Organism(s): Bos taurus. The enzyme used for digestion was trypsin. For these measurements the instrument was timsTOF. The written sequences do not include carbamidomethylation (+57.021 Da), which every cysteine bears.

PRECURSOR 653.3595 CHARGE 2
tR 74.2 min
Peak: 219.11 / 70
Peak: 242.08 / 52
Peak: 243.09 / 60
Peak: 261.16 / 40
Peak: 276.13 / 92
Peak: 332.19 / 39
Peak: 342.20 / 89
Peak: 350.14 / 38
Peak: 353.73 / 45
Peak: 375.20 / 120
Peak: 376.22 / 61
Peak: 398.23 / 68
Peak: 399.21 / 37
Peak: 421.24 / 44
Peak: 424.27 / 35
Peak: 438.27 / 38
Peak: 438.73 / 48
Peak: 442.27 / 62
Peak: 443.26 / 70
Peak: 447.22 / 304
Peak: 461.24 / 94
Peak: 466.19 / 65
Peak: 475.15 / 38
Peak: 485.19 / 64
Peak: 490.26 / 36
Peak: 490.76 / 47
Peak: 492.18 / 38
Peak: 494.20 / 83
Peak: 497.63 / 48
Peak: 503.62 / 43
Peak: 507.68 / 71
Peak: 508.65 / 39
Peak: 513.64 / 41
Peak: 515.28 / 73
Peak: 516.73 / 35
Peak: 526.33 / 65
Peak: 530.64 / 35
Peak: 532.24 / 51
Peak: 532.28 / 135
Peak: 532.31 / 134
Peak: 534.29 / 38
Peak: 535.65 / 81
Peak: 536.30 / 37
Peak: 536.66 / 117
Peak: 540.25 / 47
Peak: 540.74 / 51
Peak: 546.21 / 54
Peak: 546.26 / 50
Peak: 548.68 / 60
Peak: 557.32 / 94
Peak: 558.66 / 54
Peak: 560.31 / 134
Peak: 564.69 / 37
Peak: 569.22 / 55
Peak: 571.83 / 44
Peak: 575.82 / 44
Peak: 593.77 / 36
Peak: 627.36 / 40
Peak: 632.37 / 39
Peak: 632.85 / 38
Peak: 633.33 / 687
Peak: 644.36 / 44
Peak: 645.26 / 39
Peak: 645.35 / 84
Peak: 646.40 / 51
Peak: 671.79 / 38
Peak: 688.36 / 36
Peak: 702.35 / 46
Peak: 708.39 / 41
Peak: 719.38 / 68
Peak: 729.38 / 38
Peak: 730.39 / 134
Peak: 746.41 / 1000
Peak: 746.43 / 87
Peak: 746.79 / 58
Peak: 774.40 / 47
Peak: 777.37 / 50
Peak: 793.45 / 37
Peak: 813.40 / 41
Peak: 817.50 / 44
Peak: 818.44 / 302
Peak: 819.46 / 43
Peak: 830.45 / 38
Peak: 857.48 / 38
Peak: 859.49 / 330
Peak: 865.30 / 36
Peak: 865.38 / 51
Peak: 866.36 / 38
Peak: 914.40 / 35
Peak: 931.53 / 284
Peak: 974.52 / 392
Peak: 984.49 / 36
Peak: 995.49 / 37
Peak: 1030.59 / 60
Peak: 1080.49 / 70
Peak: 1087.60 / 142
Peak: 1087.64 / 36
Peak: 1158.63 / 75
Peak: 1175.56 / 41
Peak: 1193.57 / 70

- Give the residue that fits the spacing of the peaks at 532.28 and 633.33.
  The step is 101.05; threonine (T) has residue mass 101.05 and matches it.

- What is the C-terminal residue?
  That is arginine (R).

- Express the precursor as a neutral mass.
  By the relation M = (m/z − 1.00728) × 2, M is 1304.704 Da.

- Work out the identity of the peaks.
  y7 = 746.41, y6 = 633.33, y9 = 974.52, y8 = 859.49, b4 = 447.22, y10 = 1087.60, y5 = 532.28, a5 = 532.31, b5 = 560.31, internal-LDI = 342.20, b2 = 219.11, y8-H2O^2 = 421.24, p-H2O^2 = 644.36, b3 = 332.19, y7-NH3 = 729.38

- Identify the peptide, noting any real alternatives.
  FALDILTATQGR [99%]

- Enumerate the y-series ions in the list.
  y5, y6, y7, y8, y9 and y10.

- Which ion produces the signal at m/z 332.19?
  The peak at m/z 332.19 is the ion b3, which here means the first 3 residues (FAL), charge 1+.

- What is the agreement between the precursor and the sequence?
  The calculated value is m/z 653.3617, and the resulting error is -3.4 ppm.